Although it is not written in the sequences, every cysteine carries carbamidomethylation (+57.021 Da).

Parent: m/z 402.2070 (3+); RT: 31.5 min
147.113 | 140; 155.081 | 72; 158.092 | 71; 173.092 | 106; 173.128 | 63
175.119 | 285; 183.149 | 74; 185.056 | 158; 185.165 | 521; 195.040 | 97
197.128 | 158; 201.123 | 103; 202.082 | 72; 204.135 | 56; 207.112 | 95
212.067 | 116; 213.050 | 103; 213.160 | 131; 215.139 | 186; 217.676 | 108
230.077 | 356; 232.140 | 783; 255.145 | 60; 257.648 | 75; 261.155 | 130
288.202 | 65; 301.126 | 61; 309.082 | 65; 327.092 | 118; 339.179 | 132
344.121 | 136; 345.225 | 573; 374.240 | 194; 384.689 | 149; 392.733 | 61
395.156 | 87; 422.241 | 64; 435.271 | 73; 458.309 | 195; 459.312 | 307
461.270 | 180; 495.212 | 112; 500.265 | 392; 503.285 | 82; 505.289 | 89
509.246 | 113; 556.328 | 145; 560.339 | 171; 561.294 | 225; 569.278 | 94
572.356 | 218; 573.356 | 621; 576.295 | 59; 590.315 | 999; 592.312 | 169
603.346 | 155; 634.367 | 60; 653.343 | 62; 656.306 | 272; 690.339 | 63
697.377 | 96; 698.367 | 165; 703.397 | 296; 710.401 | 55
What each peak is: y1 +R = 175.119, y4 +PMP = 500.265, y6 +PL = 710.401, b2 +YH = 301.126, b4 +GH = 495.212, y1-NH3 = 158.092, y2-NH3 = 255.145
Proposed sequence: YHGHPLPMPR (prob. 90%)
Modified residues: none; Elemental formula: C55H81N17O12S; Monoisotopic mass: 1203.5971 Da; Precursor error: +1.7 ppm; Bonds covered: 4 of 9; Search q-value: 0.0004; Protein: Lactoperoxidase (PXDN, A0A3Q1LMN6); Order not shown by the fragments: Y1-H2, G3-H4, P5-L6, P7-P9
Probably mixed in: VLSELGGK, 2+, precursor 401.74. Ions: y1 = 147.113, y2 = 204.135, b2 = 213.160, y3 = 261.155, y4 = 374.240, y5 = 503.285, y6 = 590.315, y7 = 703.397

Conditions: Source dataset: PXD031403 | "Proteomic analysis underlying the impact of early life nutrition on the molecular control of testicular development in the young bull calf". The sample under study is from Bos taurus. Recorded for this sample: material: testes parenchyma. Protein digestion was performed with trypsin. The peptide ions were fragmented by HCD; the mass spectrometer was Q Exactive.